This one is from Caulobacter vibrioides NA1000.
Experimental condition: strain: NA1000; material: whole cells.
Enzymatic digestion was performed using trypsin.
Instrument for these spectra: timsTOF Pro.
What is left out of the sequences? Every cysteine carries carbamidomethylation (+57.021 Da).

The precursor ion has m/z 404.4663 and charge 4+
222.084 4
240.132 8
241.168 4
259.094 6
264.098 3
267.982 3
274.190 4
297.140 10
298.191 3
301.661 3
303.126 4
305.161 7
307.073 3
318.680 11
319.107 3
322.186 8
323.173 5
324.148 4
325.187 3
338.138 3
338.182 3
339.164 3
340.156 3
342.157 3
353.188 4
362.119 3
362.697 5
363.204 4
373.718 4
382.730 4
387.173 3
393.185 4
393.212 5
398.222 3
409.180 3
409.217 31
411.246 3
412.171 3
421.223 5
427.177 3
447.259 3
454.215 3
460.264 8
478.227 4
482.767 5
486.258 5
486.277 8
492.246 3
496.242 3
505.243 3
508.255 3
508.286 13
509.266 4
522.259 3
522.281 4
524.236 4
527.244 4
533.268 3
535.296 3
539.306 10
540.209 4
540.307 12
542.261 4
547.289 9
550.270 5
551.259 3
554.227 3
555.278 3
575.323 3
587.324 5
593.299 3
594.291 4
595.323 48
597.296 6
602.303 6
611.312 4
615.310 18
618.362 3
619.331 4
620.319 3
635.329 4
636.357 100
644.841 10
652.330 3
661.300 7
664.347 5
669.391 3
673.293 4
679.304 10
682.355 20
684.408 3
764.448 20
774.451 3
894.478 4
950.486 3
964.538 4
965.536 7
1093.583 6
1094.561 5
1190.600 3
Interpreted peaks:
274.190	y2
411.246	y3
539.306	y4
636.357	y5
318.680	y5++
764.448	y6
382.730	y6++
447.259	y7++
964.538	y8
482.767	y8++
322.186	y8+++
1093.583	y9
547.289	y9++
522.281	b5
619.331	y5-NH3
635.329	y11-H2O++
594.291	b11-NH3++
492.246	PPPEA internal
524.236	PPEAE internal
555.278	PEAEK internal
652.330	PPEAEK internal
Assignment: MVPPPEAEKPQHVR
ID confidence: very strong, 99%
Modifications: none
Formula: C71H115N21O20S
Mass error: +0.8 ppm
Explained intensity: 32%
Bonds covered: 8 of 13
Measured neutral mass: 1613.836 Da
Stretches of unproven order: M1-P5, V13-R14